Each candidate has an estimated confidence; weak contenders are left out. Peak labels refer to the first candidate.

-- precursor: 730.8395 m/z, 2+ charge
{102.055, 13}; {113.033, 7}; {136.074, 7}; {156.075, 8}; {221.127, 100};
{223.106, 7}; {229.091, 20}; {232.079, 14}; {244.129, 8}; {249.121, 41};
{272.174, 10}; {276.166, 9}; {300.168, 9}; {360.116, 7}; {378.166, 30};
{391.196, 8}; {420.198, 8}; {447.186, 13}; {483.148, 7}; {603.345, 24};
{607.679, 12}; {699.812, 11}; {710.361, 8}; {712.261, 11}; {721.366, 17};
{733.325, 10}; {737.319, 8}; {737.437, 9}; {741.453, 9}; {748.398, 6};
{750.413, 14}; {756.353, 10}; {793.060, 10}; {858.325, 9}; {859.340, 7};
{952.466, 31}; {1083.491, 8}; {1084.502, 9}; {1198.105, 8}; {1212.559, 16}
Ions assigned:
  102.055 Imm-E
  221.127 a2
  249.121 b2
  276.166 y2
  378.166 b3
  391.196 y3
  603.345 y5
  750.413 y6
  858.325 b7
  952.466 y8
  1212.559 y10
Rank 1: TFEMSDFIVDTR
P(correct): 0.99
Mods: none
Molecular formula: C64H97N15O22S
Theoretical neutral mass: 1459.6653 Da
Error: -0.6 ppm
Intensity explained: 51%
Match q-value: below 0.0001
Protein match: Filamin-B (FLNB, O75369)
Organism: Homo sapiens

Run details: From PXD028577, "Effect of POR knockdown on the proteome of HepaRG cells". Sample from Homo sapiens. Proteomic effects of CRISPR/Cas9-mediated POR knockdown in the human hepatic cell line HepaRG were studied. Two independent POR knockdown lines were compared with a vector control line using label-free LC-MS/MS, with three biological replicates each. Sample details: strain: HepaRG; material: differentiated HepaRG cells; genotype: vector control. Protein cleavage by trypsin. Recorded on 6550 iFunnel Q-TOF LC/MS.